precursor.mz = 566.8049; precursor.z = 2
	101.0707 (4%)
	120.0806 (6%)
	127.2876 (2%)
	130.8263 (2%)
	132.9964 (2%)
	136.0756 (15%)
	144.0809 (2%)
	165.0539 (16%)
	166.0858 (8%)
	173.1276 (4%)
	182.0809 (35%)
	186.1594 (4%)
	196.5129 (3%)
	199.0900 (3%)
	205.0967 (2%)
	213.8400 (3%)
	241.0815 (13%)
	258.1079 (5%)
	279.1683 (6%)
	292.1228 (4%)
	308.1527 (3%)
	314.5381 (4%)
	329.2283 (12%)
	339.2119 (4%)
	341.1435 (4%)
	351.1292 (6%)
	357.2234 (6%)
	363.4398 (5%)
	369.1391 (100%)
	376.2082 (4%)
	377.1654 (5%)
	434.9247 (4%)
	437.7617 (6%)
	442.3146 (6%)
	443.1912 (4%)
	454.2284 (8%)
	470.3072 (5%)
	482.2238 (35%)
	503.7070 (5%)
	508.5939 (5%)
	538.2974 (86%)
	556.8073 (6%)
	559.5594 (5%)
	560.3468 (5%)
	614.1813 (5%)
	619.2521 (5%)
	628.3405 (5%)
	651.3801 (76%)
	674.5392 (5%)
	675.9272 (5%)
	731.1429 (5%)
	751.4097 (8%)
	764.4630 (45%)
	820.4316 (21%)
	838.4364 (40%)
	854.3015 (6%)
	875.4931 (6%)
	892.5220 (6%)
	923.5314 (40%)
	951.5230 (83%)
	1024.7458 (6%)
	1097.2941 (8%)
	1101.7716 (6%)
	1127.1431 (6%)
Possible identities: {"(-17.03)-QEQLIRSLY": 0.99}
Elemental formula: C51H81N13O16
Error: +2.5 ppm
Backbone bonds with an ion: 7 of 8
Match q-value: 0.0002
Protein match: Fatty acid synthase (FASN, P49327)
Position in protein: 269-277
Taxon: Homo sapiens
Precursor neutral mass: 1131.595 Da
Order not shown by the fragments: Q1-E2
Fragment annotation: imm. Q at 101.0707 | imm. Y at 136.0756 | y1 at 182.0809 | b2 at 241.0815 | int EQ at 258.1079 | int IRS-H2O at 339.2119 | a3 at 341.1435 | b3-H2O at 351.1292 | int IRS at 357.2234 | b3 at 369.1391 | b6++ at 376.2082 | y7-H2O++ at 437.7617 | a4 at 454.2284 | int LIRS at 470.3072 | b4 at 482.2238 | y4 at 538.2974 | y5 at 651.3801 | b6 at 751.4097 | y6 at 764.4630 | b7-H2O at 820.4316 | b7 at 838.4364 | y7-NH3 at 875.4931 | y7 at 892.5220 | a8 at 923.5314 | b8 at 951.5230

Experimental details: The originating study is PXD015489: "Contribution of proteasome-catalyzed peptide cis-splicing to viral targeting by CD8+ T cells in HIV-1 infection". This one is from Homo sapiens. The peptides under study were measured in the absence of a protease digestion step. Tandem mass spectra were obtained on Orbitrap Fusion Lumos.